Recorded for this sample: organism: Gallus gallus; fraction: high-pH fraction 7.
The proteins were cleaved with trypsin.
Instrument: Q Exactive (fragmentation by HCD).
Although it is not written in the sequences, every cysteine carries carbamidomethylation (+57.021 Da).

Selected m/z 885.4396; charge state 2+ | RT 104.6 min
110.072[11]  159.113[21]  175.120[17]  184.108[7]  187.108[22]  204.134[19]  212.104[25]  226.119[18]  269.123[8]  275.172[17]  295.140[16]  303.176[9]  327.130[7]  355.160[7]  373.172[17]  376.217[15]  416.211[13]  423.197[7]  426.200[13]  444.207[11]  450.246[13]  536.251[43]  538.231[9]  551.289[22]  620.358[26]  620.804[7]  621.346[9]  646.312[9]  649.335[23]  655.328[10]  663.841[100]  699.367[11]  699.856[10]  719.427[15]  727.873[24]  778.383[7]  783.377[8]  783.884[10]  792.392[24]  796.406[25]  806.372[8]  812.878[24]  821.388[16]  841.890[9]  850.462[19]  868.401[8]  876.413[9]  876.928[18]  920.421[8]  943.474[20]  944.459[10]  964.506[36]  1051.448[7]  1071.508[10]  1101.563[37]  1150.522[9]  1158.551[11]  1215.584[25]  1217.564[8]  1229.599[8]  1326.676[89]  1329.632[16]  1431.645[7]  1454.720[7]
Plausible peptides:
* SVEGAPQHNMVGLFQR (prob. 99%)
PTMs: none; Elemental formula: C76H120N24O23S; Calculated monoisotopic mass: 1768.8679 Da; Mass error: -1.8 ppm; Cleavages seen: 13 of 15; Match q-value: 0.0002; From protein: Solute carrier family 25 member 24 (SLC25A24, A0A3Q2TTG3); Precursor neutral mass: 1768.865 Da
Ions assigned: 110.072 = Imm-H, 159.113 = a2, 175.120 = y1, 187.108 = b2, 226.119 = internal-PQ, 303.176 = y2, 355.160 = b4-H2O, 373.172 = b4, 416.211 = a5, 426.200 = b5-H2O, 444.207 = b5, 450.246 = y3, 551.289 = y9^2, 620.358 = y5, 655.328 = y11-NH3^2, 663.841 = y11^2, 699.367 = y12^2, 719.427 = y6, 727.873 = y13^2, 778.383 = a8, 783.377 = y14-H2O^2, 783.884 = y14-NH3^2, 792.392 = y14^2, 806.372 = b8, 850.462 = y7, 876.928 = precursor-NH3^2, 920.421 = b9, 964.506 = y8, 1051.448 = b10, 1101.563 = y9, 1150.522 = b11, 1229.599 = y10, 1326.676 = y11, 1454.720 = y13